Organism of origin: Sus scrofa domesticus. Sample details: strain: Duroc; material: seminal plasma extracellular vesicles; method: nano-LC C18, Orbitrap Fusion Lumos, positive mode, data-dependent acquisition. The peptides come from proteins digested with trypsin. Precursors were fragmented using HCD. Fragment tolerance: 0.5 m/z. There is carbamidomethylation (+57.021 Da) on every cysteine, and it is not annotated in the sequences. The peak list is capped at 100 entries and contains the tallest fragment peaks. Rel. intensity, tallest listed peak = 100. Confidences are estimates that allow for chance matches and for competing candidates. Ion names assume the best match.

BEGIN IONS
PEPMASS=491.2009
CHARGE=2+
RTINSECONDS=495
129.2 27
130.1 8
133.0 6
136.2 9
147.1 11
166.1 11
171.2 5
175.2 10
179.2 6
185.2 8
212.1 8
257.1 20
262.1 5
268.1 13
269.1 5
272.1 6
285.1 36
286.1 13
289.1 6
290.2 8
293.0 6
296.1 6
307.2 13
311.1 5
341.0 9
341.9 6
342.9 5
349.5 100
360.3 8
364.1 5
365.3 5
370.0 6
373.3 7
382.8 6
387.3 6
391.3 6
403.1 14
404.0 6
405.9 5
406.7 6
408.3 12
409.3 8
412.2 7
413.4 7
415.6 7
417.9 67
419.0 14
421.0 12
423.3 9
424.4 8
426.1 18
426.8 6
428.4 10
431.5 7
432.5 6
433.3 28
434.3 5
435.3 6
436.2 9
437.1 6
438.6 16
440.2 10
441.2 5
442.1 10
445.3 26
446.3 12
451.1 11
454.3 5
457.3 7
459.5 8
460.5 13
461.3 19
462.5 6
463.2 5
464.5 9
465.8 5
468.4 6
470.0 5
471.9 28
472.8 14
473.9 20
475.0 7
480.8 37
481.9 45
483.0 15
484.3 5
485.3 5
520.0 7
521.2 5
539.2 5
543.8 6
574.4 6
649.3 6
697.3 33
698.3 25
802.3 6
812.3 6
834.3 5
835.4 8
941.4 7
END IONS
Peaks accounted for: 147.1 (y1) | 307.2 (y2) | 408.3 (y3) | 697.3 (y5) | 349.5 (y5^2+) | 834.3 (y6) | 417.9 (y6^2+) | 285.1 (b2) | 445.3 (b3) | 574.4 (b4) | 835.4 (b6) | 129.2 (y1-H2O) | 290.2 (y2-NH3) | 257.1 (a2) | 481.9 (p-H2O^2+)
Proposed peptide: FHCETCK, probability 99%
PTMs: only the fixed ones
Monoisotopic mass: 980.3844 Da
Mass error: +2.9 ppm
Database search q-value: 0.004
Cleavage: one end was not made by the enzyme